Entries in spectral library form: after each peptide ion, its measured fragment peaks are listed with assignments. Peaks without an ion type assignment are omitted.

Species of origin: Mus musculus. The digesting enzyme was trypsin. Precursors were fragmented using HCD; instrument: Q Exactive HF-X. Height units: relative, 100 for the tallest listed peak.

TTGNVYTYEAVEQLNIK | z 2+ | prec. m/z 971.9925
136.076 21 imm Y
147.113 17 y1
172.072 20 internal-GN
175.105 14 a2
185.092 13 b2-H2O
203.103 32 b2
242.114 11 b3-H2O
271.140 18 internal-GNV
273.120 20 internal-TGN
346.174 11 a4
356.155 12 b4-H2O
372.188 14 internal-TGNV
374.168 52 b4
374.241 27 y3
428.217 25 internal-AVEQ
445.241 26 a5
455.225 21 b5-H2O
456.209 29 b5-NH3
473.236 52 b5
487.326 25 y4
598.356 8 y5-NH3
615.383 25 y5
618.288 13 b6-H2O
619.274 10 b6-NH3
636.299 13 b6
719.333 8 b7-H2O
720.324 12 b7-NH3
737.342 7 b7
744.428 41 y6
843.496 26 y7
914.534 45 y8
1025.566 6 y9-H2O
1043.572 46 y9
1206.636 56 y10
1307.683 76 y11
1452.730 9 y12-H2O
1453.729 9 y12-NH3
1470.749 100 y12
1569.819 12 y13
Est. probability: 99%

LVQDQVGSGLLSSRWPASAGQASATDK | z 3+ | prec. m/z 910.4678
213.160 17 b2
228.134 8 internal-VQ
244.093 18 internal-QD
341.218 11 b3
343.160 7 internal-VQD
363.187 9 y3
372.151 15 internal-QDQ
434.224 5 y4
456.245 10 b4
521.259 10 y5
567.277 6 b5-NH3
584.304 11 b5
592.294 6 y6
683.369 10 b6
766.875 6 y15^2
777.381 7 y8
810.391 17 y16^2
866.934 12 y17^2
867.435 15 y17^2 iso1
1024.013 100 y21^2
1073.547 43 y22^2
1103.538 18 y12
1137.583 15 y23^2
1195.099 31 y24^2
1250.617 15 y25-NH3^2
1259.119 19 y25^2
1619.772 3 y16
Est. probability: 99%